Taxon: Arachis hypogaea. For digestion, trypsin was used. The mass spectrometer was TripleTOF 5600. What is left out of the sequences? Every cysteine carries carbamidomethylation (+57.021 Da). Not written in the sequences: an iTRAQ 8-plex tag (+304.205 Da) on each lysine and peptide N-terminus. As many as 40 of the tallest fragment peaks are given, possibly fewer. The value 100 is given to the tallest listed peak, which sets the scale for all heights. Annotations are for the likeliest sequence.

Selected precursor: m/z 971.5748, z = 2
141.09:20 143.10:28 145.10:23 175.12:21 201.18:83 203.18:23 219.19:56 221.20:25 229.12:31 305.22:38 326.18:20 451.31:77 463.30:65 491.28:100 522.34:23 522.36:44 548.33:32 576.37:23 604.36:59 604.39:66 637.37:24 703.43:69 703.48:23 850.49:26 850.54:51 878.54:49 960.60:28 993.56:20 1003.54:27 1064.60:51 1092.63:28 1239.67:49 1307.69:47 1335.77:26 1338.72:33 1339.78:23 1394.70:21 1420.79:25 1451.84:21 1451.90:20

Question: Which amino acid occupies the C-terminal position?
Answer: Lysine, written K.

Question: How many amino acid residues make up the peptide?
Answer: The peptide is 11 residues long.

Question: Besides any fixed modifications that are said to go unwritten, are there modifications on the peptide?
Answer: No, there is none to report.

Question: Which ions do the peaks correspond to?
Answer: 451.31 [y1] | 703.43 [b3] | 463.30 [a1] | 1064.60 [b6] | 878.54 [y5] | 1239.67 [y8] | 1307.69 [b8] | 522.36 [y2] | 1092.63 [y7] | 1420.79 [b9] | 576.37 [a2] | 1451.84 [y10] | 993.56 [y6]

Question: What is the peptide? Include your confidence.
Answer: WIVFVDNEIAK
Confidence: 99%

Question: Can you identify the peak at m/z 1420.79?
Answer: The m/z 1420.79 peak is b9, meaning the first 9 residues (WIVFVDNEI), charge 1+.

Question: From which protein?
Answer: Uncharacterized protein (Ahy_B05g074262, A0A444YYD4), residues 111 to 121.